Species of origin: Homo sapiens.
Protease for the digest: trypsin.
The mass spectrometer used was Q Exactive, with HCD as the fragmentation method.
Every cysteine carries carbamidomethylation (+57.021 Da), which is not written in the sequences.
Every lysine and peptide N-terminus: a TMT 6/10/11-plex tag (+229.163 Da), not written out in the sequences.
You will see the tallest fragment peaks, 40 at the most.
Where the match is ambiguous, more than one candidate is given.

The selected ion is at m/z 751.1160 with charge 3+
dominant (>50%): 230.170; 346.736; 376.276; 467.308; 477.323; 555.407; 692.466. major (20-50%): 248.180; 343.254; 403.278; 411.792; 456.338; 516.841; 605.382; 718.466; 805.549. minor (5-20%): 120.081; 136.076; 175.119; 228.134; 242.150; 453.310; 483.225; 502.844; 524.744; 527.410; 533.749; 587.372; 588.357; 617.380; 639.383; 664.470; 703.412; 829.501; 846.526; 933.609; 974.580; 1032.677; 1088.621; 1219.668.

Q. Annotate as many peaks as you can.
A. 376.276 is y1 +K, 477.323 is y2 +T, 605.382 is y3 +Q, 718.466 is y4 +L, 846.526 is y5 +Q, 974.580 is y6 +Q, 1088.621 is y7 +N, 1219.668 is y8 +M, 343.254 is b1 +L, 456.338 is b2 +L, 555.407 is b3 +V, 692.466 is b4 +H, 346.736 is b4^2+, 805.549 is b5 +L, 403.278 is b5^2+, 933.609 is b6 +Q, 467.308 is b6^2+, 1032.677 is b7 +V, 516.841 is b7^2+, 639.383 is b9^2+ +MN, 703.412 is b10^2+ +Q, 587.372 is y3-H2O, 588.357 is y3-NH3, 829.501 is y5-NH3, 527.410 is a3, 664.470 is a4, 228.134 is int(QV), 242.150 is int(LQ), 230.170 is intact tag

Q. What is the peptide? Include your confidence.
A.
  LLVHLQVMNQQLQTK 0.99

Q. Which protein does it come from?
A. Engulfment and cell motility protein 3 (ELMO3, Q96BJ8), residues 216 to 230.